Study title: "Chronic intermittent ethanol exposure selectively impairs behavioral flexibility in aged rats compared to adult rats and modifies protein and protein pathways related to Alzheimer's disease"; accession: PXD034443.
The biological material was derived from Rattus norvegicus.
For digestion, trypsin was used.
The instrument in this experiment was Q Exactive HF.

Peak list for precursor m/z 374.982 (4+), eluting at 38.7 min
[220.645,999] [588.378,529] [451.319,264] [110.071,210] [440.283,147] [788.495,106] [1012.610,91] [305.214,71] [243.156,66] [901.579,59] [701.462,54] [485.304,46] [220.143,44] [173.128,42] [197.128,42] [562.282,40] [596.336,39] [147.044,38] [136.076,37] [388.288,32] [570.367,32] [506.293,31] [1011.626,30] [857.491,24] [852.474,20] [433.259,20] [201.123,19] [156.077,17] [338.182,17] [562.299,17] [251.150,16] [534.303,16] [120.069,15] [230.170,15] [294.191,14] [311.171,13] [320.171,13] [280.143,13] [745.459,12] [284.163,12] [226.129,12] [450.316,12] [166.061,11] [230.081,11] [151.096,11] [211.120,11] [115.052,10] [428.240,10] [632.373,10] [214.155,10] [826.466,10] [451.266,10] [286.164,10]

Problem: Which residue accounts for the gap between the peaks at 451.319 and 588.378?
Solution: Gap of 137.059 observed, consistent with residue mass 137.059 for histidine (H).

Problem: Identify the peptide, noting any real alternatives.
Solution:
1) [TMTpro]-YQLSIHK[TMTpro] | very strong, 99%

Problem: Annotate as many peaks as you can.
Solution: 110.071 -> immonium H, 136.076 -> immonium Y, 173.128 -> int LS-CO, 201.123 -> int LS, 251.150 -> int IH, 305.214 -> cleaved tag, 320.171 -> int SIH-H2O, 338.182 -> int SIH, 440.283 -> a1, 451.266 -> int LSIH, 451.319 -> y1, 570.367 -> y2-H2O, 588.378 -> y2, 596.336 -> b2, 701.462 -> y3, 788.495 -> y4, 901.579 -> y5, 1011.626 -> y6-H2O, 1012.610 -> y6-NH3

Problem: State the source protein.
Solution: Sodium/potassium-transporting ATPase subunit alpha-1 (Atp1a1, P06685), residues 488 to 494; the same sequence is also encoded elsewhere (other genes: 1).

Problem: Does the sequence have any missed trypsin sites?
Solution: Zero.

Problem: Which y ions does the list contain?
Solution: y1, y2, y3, y4 and y5.